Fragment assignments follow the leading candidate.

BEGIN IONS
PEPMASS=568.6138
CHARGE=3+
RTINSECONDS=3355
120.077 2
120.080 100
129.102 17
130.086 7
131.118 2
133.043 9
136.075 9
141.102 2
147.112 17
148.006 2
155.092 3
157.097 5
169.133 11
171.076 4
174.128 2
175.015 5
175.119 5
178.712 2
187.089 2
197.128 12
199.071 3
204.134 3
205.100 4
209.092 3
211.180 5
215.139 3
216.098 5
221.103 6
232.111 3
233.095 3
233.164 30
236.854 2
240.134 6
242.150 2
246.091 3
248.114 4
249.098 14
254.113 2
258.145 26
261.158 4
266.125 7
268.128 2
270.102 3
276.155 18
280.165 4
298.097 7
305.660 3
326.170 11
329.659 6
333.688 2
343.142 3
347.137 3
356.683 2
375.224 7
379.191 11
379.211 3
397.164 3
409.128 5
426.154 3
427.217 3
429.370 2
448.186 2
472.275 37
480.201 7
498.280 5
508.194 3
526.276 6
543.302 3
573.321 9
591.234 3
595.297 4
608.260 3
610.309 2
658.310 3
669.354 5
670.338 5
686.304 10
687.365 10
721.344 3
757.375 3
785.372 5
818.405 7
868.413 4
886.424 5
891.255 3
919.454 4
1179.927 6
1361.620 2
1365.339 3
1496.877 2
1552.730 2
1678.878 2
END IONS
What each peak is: {"147.112": "y1 +K", "204.134": "y2 +G", "480.201": "y4 +EM[Oxidation]", "608.260": "y6 +GA", "818.405": "y8 +LP", "658.310": "b6", "329.659": "b6++", "757.375": "b7 +V", "379.191": "b7++", "886.424": "b8 +E", "129.102": "y1-H2O", "130.086": "y1-NH3", "591.234": "y6-NH3", "868.413": "b8-H2O", "199.071": "a2", "120.080": "imm. F"}
Likeliest peptide: [Gln->pyro-Glu]-QDVGKFVELPGAEM[Oxidation]GK - probable
Modified residues: cyclisation to pyroglutamate on the N-terminus and oxidation on M14
Chemical formula: C75H118N18O25S
Theoretical neutral mass: 1702.8236 Da
Share of listed intensity explained: 32%
Protein match: Bifunctional glutamate/proline--tRNA ligase (EPRS1, P07814)
Location: 182-197
Organism: Homo sapiens
Observed mass: 1702.820 Da
Order taken from the database: Q1-F6, L9-P10, G11-A12, E13-M14

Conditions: Sample: Homo sapiens. Experimental condition: strain: OCI-AML5; material: cells. Enzyme: trypsin. Spectra were acquired by HCD fragmentation; the instrument was Q Exactive HF.